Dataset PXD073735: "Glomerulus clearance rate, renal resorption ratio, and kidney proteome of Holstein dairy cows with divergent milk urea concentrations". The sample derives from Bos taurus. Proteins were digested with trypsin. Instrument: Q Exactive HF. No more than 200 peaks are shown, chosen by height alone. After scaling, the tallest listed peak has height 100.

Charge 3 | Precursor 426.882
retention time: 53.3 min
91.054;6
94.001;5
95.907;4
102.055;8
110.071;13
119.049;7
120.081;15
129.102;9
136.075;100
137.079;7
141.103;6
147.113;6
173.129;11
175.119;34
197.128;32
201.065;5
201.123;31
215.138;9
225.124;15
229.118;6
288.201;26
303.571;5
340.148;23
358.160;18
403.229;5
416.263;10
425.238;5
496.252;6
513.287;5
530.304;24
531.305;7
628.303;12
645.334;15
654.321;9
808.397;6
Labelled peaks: 175.119 = y1 +R, 288.201 = y2 +I, 416.263 = y3 +Q, 530.304 = y4 +N, 645.334 = y5 +D, 808.397 = y6 +Y, 358.160 = b3 +ELD, 513.287 = y4-NH3, 628.303 = y5-NH3, 225.124 = b2-H2O, 340.148 = b3-H2O, 102.055 = a1, 215.138 = a2, 201.123 = internal LD-CO, 229.118 = internal LD, 136.075 = immonium Y, 137.079 = immonium Y iso1, 531.305 = y4 iso1
Best hit: ELDLYDNQIR
Confidence in the match: 0.99
Not ruled out: none close
PTMs: none; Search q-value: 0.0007